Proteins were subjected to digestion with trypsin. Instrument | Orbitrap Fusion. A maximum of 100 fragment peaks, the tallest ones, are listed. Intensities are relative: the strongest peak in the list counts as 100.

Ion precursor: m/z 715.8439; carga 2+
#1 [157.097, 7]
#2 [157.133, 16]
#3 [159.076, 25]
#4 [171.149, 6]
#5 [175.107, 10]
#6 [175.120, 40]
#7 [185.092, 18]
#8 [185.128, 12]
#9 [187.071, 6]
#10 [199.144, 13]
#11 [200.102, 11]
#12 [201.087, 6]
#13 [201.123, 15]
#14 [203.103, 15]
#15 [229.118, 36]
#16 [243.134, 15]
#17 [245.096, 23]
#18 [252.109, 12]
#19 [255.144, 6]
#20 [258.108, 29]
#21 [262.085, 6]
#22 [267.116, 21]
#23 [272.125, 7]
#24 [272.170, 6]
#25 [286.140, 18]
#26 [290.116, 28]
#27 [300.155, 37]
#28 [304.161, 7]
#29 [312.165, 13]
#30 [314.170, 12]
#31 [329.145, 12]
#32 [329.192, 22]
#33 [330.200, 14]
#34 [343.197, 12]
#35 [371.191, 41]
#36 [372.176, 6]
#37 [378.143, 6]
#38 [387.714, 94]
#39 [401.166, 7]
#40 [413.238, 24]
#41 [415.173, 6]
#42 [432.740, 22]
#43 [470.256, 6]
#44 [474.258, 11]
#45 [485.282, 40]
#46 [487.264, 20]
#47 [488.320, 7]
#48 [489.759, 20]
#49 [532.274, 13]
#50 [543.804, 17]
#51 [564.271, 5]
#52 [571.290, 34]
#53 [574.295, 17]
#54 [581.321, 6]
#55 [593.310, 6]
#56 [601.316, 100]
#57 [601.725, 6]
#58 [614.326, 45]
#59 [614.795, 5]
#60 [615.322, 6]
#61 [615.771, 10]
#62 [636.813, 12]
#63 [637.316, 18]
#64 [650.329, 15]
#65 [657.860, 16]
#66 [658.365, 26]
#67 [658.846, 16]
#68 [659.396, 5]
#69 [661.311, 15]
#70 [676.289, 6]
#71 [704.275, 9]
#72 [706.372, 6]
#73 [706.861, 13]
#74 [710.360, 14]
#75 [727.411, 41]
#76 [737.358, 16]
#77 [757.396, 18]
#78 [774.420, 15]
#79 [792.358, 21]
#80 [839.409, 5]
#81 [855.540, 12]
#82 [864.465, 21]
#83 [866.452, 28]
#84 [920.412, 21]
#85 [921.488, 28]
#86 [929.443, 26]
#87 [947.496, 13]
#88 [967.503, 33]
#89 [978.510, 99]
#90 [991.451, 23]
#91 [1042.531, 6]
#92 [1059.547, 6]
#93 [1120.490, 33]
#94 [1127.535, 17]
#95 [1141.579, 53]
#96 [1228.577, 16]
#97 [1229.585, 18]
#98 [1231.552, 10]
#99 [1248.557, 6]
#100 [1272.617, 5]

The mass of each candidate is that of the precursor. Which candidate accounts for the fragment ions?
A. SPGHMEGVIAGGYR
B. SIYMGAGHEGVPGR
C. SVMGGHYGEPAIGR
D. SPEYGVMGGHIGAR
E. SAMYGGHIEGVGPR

Choice E, SAMYGGHIEGVGPR. The matched b and y ions number 3 for A, 5 for B, 1 for C, 2 for D and 18 for E.

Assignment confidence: confident, 99%
Assignments: 175.120 [y1], 272.170 [y2], 329.192 [y3], 485.282 [y5], 614.326 [y6], 727.411 [y7], 864.465 [y8], 432.740 [y8^2+], 921.488 [y9], 978.510 [y10], 489.759 [y10^2+], 1141.579 [y11], 571.290 [y11^2+], 1272.617 [y12], 636.813 [y12^2+], 159.076 [b2], 290.116 [b3], 704.275 [b7], 255.144 [y2-NH3], 312.165 [y3-NH3], 676.289 [a7], 252.109 [internal GGH], 286.140 [internal EGV], 300.155 [internal IEG], 415.173 [internal YGGH], 637.316 [y12^2+ 13C]
Likely also present: TTTC(cam)TGVEMFRK [z=2] - 203.103 [b2], 581.321 [y4], 710.360 [y5], 866.452 [y7], 967.503 [y8], 1127.535 [y9], 1228.577 [y10]